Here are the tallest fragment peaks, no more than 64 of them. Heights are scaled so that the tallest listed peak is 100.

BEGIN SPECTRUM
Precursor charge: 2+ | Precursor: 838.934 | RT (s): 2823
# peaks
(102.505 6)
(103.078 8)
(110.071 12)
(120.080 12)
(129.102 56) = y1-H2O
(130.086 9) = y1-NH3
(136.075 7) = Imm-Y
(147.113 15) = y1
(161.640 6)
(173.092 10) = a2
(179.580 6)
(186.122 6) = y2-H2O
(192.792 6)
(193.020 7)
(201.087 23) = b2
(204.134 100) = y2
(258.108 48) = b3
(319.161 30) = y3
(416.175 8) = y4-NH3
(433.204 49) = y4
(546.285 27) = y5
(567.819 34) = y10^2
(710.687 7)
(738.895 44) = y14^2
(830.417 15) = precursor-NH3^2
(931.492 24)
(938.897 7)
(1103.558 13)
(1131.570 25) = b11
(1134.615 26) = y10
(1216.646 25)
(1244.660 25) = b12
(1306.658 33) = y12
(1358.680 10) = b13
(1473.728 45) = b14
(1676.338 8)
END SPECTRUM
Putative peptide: AEGLGDGYRLVINDGK (0.99)
PTMs: none
Formula: C72H117N21O25
Calculated mass: 1675.8529 Da
Backbone bonds with an ion: 9 of 15
Organism: Homo sapiens
Order taken from the database: A1-E2, G5-D6, G7-V11

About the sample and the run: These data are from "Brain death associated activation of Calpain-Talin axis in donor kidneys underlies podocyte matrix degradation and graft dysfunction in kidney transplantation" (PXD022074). The material is from Homo sapiens. Recorded for this sample: run type: fraction series; material: kidney cortex biopsy, pooled; fraction: gel slice 22. The peptides come from proteins digested with trypsin. MS used: Q Exactive HF.